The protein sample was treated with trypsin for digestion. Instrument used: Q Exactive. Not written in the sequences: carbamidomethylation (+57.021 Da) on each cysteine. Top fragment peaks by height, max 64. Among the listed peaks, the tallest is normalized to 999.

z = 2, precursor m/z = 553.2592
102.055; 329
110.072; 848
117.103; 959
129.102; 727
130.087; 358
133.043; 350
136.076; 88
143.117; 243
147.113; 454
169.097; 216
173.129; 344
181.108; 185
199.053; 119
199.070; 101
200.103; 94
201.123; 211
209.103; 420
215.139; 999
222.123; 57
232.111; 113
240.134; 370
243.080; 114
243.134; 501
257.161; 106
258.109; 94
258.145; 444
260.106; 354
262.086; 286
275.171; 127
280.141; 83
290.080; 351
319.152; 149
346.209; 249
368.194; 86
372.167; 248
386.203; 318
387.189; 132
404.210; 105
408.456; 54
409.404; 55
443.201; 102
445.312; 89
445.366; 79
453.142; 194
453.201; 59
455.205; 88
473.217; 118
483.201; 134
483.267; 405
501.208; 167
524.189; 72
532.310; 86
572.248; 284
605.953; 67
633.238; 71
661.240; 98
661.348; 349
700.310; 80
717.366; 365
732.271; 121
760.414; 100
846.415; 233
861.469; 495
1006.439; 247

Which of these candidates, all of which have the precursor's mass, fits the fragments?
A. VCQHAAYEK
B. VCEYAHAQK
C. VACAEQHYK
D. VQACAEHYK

B

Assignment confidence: 0.99
Ions assigned:
- immonium H, 110.072
- y(1)-H2O, 129.102
- y(1), 147.113
- y(2)-NH3, 258.145
- y(4), 483.267
- y(6), 717.366
- y(1)-NH3, 130.087
- b(2), 260.106
- immonium C(cam), 133.043
- immonium E, 102.055
- y(3), 346.209
- internal-YAH, 372.167
- y(8), 1006.439
- y(7), 846.415
- internal-CEY, 453.142
- internal-EYAH, 501.208
- y(2), 275.171
- a(2), 232.111
- y(2)-H2O, 257.161
- internal-YAHA, 443.201
- immonium Y, 136.076
- internal-AHA, 280.141